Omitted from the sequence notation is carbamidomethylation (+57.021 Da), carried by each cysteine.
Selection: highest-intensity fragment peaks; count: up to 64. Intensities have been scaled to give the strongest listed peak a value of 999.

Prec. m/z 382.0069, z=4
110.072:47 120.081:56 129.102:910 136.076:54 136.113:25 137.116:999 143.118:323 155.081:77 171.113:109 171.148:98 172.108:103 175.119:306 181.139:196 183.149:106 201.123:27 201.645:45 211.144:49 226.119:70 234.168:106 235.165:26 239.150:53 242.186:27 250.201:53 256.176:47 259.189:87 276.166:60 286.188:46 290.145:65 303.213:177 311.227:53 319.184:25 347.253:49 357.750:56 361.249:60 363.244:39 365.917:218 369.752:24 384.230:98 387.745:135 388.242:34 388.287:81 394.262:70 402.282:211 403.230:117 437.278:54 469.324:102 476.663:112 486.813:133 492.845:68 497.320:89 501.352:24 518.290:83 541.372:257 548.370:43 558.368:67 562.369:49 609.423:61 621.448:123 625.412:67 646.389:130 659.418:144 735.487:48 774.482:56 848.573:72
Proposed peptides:
#1 VRQIKIKTGVVKR	99%
Backbone bonds with an ion: 11 of 12 | Source protein: Tubulin-specific chaperone A (TBCA, O75347) | Precursor neutral mass: 1523.998 Da
Annotated peaks: b_2-NH3++ = 120.081, y_1 = 175.119, y_3++ = 201.645, b_2-NH3 = 239.150, b_2 = 256.176, y_2-NH3 = 286.188, y_2 = 303.213, b_6++ = 369.752, b_3 = 384.230, y_7++ = 394.262, y_3 = 402.282, a_4 = 469.324, b_4 = 497.320, y_4 = 501.352, y_5 = 558.368, b_10++ = 562.369, b_5 = 625.412, y_6 = 659.418, b_7-H2O = 848.573

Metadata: Material from Homo sapiens was analysed. Sample conditions: strain: MCF-7; material: cell lysate; method: SILAC, Q Exactive; silac pair: MCF-7 vs MCF-7 control. Enzyme used for proteolysis: trypsin. Acquired with HCD fragmentation.